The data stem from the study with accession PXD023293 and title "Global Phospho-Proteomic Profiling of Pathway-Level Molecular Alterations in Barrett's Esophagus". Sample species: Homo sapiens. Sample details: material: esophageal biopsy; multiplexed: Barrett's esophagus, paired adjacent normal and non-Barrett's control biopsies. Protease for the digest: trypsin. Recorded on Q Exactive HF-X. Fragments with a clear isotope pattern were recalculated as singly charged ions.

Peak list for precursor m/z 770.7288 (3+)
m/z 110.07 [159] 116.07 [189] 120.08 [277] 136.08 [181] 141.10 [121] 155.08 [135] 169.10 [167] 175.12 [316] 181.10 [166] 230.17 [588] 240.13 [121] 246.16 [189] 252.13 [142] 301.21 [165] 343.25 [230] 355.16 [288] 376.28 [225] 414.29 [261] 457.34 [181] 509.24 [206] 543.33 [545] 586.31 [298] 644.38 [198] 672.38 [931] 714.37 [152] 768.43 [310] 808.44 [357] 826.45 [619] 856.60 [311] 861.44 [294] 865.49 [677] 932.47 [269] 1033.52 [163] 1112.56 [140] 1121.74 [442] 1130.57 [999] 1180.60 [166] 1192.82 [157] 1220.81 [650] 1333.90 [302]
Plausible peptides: {"(+229.16)-ALEEPGPAADPTAFQGPWAR": "99%"}
Precursor error: +0.1 ppm
Backbone bonds with an ion: 13 of 19
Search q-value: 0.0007
From protein: Dynein axonemal assembly factor 5 (DNAAF5, Q86Y56)
Protein positions: 56-75
Protein's organism: Homo sapiens
Neutral mass: 2309.165 Da
Order not shown by the fragments: P5-G6, P7-D10, G16-W18
Annotation:
1130.57 y10
672.38 b4
826.45 b6
230.17 whole tag
543.33 b3
808.44 b6-H2O
175.12 y1
586.31 y5
861.44 y7
355.16 int(PAAD)
120.08 imm. F
932.47 y8
414.29 b2
509.24 int(PGPAAD)
644.38 a4
246.16 y2
169.10 int(PA)
1180.60 b10
301.21 b1
1033.52 y9
714.37 y6
252.13 int(PGP)
1112.56 y10-H2O
155.08 int(PG)
141.10 int(PA-CO)
240.13 int(PAA)